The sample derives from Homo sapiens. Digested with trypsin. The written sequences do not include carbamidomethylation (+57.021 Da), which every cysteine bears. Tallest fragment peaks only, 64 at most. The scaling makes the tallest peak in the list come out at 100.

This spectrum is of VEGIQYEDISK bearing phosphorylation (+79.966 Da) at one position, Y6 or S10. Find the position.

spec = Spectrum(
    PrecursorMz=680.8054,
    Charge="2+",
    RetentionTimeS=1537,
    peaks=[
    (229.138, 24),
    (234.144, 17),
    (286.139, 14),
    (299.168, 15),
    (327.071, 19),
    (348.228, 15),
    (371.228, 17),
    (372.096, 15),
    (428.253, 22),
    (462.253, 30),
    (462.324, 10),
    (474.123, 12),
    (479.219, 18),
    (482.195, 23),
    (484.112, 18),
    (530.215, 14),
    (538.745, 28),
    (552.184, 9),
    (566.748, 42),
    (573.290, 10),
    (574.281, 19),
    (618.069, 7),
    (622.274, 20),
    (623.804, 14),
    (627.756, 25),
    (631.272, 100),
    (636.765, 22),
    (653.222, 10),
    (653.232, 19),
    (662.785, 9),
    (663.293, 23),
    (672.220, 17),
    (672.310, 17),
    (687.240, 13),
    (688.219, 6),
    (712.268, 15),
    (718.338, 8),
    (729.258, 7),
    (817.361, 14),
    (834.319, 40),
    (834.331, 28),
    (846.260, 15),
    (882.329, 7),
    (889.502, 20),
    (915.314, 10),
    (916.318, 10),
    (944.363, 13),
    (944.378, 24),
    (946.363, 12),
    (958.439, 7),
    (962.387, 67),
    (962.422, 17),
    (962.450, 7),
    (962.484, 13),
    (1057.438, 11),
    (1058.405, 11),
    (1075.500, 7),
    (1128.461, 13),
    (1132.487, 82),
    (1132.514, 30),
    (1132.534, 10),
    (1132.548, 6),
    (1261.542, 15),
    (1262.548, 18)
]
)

Assigned site Y6: VEGIQY(+79.97)EDISK. Ion evidence (y(2) at 234.144 and y(4) at 462.253) fits Y6, not S10.

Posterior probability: 99%
Assigned peaks: {"234.144": "y(2)", "286.139": "b(3)", "462.253": "y(4)", "566.748": "y(9)^2", "573.290": "y(5)-18", "574.281": "y(5)-17", "622.274": "y(10)-18^2", "631.272": "y(10)^2", "834.331": "y(6)", "882.329": "b(7)-17", "944.378": "y(7)-18", "962.387": "y(7)", "1132.487": "y(9)", "1261.542": "y(10)", "1262.548": "y(10) 13C"}